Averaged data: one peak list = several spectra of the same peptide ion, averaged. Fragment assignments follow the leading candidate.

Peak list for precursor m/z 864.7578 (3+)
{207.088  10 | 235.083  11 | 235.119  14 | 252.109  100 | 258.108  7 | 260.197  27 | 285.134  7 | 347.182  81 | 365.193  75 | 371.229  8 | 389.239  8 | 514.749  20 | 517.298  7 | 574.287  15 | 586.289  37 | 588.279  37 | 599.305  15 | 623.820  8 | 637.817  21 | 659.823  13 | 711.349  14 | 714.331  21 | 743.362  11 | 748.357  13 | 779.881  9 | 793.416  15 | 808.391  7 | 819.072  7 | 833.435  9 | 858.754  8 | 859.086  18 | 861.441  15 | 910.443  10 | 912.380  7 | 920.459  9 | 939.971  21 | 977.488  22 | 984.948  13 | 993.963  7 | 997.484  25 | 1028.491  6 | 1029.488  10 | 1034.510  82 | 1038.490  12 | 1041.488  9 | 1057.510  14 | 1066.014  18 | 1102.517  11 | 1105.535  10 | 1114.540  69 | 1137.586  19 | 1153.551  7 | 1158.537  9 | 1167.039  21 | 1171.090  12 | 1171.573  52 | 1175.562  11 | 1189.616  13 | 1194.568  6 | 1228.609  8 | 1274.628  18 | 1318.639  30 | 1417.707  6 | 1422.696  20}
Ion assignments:
y2 +IK: 260.197
y3 +E: 389.239
y4 +Q: 517.298
y8: 833.435
y10 +GS: 977.488
y11 +G: 1034.510
y12 +H: 1171.573
y12^2+: 586.289
y13 +F: 1318.639
y13^2+: 659.823
y14 +V: 1417.707
y18^2+: 939.971
y19^2+ +N(+0.98): 997.484
y20^2+ +H: 1066.014
y21^2+ +P: 1114.540
y21^3+: 743.362
y22^2+ +L: 1171.090
y23^3+ +N: 819.072
b2 +HN: 252.109
b3 +L: 365.193
b5 +PH: 599.305
b6 +N(+0.98): 714.331
b9 +SLN: 1028.491
b9^2+: 514.749
b10 +F: 1175.562
b10^2+: 588.279
b11 +V: 1274.628
b11^2+: 637.817
b12^2+ +F: 711.349
b13^2+ +H: 779.881
b14^2+ +G: 808.391
b20^2+: 1038.490
b21^2+ +Q: 1102.517
b22^2+ +E: 1167.039
y3-H2O: 371.229
y12-H2O: 1153.551
y20-NH3^2+: 1057.510
y21-H2O^2+: 1105.535
b2-NH3: 235.083
b3-H2O: 347.182
b10-NH3: 1158.537
b19-H2O^2+: 993.963
b20-H2O^2+: 1029.488
parent-H2O^3+: 858.754
parent-NH3^3+: 859.086
internal PH: 235.119
internal QE: 258.108
internal FH: 285.134
ID: HNLPHN(+0.98)SLNFVFHGGSGSTAQEIK
Assignment confidence: 98%
Modifications: deamidation on N6
Intensity explained: 85%
Bond coverage: 16 of 23
From protein: Fructose-bisphosphate aldolase class 2 (fbaA, P0AB71)
Location: 253-276
Species: Escherichia coli
Order not fixed by the main ion series: S7-N9, G15-S16, G17-A20, I23-K24

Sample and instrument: The sample was prepared from Escherichia coli. Fragmentation mode: HCD.